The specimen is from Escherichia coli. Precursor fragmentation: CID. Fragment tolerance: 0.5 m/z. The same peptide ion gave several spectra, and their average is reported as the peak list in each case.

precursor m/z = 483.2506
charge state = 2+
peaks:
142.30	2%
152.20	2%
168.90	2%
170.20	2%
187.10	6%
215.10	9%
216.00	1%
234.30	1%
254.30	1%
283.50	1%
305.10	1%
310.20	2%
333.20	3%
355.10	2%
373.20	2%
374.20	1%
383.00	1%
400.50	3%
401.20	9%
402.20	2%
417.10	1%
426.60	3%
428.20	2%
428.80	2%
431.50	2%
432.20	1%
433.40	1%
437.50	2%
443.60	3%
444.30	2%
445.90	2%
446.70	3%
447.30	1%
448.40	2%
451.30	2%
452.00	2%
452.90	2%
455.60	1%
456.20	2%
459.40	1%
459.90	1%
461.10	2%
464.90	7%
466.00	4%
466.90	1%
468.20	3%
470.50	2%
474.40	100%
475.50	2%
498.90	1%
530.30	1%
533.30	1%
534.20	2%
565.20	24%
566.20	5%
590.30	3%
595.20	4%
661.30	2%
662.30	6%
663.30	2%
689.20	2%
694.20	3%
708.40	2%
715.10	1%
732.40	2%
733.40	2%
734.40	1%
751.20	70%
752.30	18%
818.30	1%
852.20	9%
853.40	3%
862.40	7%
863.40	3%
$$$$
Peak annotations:
a2 187.10
b2 215.10
b4 401.20
b4 13C 402.20
y8++ 426.60
y4 468.20
precursor-H2O++ 474.40
y5 565.20
y5 13C 566.20
b6 661.30
y6 694.20
y7 751.20
y7 13C 752.30
y8 852.20
Top hit: LTGEPYASK
Certainty: 0.99
Calculated monoisotopic mass: 964.4866 Da
Species: Escherichia coli